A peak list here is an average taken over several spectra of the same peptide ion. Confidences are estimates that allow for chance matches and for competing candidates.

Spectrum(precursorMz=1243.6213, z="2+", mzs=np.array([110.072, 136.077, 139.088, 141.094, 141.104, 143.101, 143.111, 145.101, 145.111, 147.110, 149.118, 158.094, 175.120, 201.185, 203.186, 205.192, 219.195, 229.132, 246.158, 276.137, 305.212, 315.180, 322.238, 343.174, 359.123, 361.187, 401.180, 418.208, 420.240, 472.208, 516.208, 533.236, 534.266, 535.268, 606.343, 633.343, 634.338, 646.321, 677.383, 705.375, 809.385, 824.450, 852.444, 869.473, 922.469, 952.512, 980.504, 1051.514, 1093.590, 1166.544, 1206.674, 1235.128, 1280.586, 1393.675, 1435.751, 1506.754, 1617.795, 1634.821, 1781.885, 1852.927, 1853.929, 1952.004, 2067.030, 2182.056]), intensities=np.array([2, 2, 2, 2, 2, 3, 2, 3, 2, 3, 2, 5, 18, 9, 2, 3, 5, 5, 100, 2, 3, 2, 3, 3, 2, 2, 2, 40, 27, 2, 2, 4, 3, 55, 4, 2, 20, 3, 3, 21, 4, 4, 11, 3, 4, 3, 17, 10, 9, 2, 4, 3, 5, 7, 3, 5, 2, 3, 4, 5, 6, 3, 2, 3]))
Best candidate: [iTRAQ8plex]-DDVAFQIINDELYLDGN[Deamidated]AR (prob. 0.99)
Modifications: an iTRAQ 8-plex tag on the N-terminus and deamidation on N17 | Calculated mass: 2485.2280 Da
Fragment assignments: 175.120 (y1); 246.158 (y2); 361.187 (y3); 418.208 (y4); 533.236 (y5); 646.321 (y6); 809.385 (y7); 922.469 (y8); 1051.514 (y9); 1166.544 (y10); 1280.586 (y11); 1393.675 (y12); 1506.754 (y13); 1634.821 (y14); 1781.885 (y15); 1852.927 (y16); 1952.004 (y17); 2067.030 (y18); 420.240 (b1); 535.268 (b2); 634.338 (b3); 705.375 (b4); 852.444 (b5); 980.504 (b6); 1093.590 (b7); 1206.674 (b8); 1435.751 (b10); 158.094 (y1-NH3); 229.132 (y2-NH3); 343.174 (y3-H2O); 401.180 (y4-NH3); 516.208 (y5-NH3); 1617.795 (y14-NH3); 606.343 (a3); 677.383 (a4); 824.450 (a5); 952.512 (a6); 1235.128 (prec-NH3^2); 276.137 (internal-FQ); 359.123 (internal-NDE); 472.208 (internal-INDE); 136.077 (imm(Y)); 305.212 (tag ion); 1853.929 (y16 iso1)

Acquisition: Organism(s): Escherichia coli. MS2 fragmentation method: HCD.